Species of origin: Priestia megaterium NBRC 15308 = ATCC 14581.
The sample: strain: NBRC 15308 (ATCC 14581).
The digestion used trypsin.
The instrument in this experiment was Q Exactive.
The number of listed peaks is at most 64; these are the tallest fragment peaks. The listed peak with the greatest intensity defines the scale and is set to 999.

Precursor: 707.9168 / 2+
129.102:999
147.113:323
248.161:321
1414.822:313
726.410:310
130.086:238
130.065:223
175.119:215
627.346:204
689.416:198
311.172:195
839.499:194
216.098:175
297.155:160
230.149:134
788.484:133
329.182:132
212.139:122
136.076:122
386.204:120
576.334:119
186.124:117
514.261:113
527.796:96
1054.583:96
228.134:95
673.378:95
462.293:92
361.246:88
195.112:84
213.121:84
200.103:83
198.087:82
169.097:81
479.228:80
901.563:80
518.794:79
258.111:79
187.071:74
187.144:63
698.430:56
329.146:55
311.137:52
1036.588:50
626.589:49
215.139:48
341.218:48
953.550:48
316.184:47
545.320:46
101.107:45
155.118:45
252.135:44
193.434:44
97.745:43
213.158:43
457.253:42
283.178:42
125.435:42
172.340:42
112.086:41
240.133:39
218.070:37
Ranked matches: {"KGEAQLVINTLTK": "high"}
Modified residues: none; Molecular formula: C62H111N17O20; Explained intensity: 78%; Backbone bonds with an ion: 10 of 12; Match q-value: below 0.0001; Order not fixed by the main ion series: K1-G2, E3-A4
Peak identities: [(129.102, "y(1)-H2O"), (147.113, "y(1)"), (248.161, "y(2)"), (1414.822, "prec"), (726.410, "b(7)"), (130.086, "y(1)-NH3"), (627.346, "b(6)"), (689.416, "y(6)"), (311.172, "int. INT-H2O"), (839.499, "b(8)"), (216.098, "int. NT"), (297.155, "b(3)-H2O"), (230.149, "y(2)-H2O"), (788.484, "y(7)"), (329.182, "int. INT"), (386.204, "b(4)"), (576.334, "y(5)"), (186.124, "b(2)"), (514.261, "b(5)"), (527.796, "b(10)^2"), (1054.583, "b(10)"), (228.134, "int. IN"), (462.293, "y(4)"), (361.246, "y(3)"), (200.103, "int. AQ"), (198.087, "int. NT-H2O"), (169.097, "b(2)-NH3"), (901.563, "y(8)"), (518.794, "b(10)-H2O^2"), (187.071, "int. GE"), (187.144, "int. TL-CO"), (329.146, "int. EAQ"), (311.137, "int. EAQ-H2O"), (1036.588, "b(10)-H2O"), (215.139, "int. TL"), (341.218, "int. QLV"), (953.550, "b(9)"), (316.184, "int. TLT"), (101.107, "a(1)"), (213.158, "int. LV")]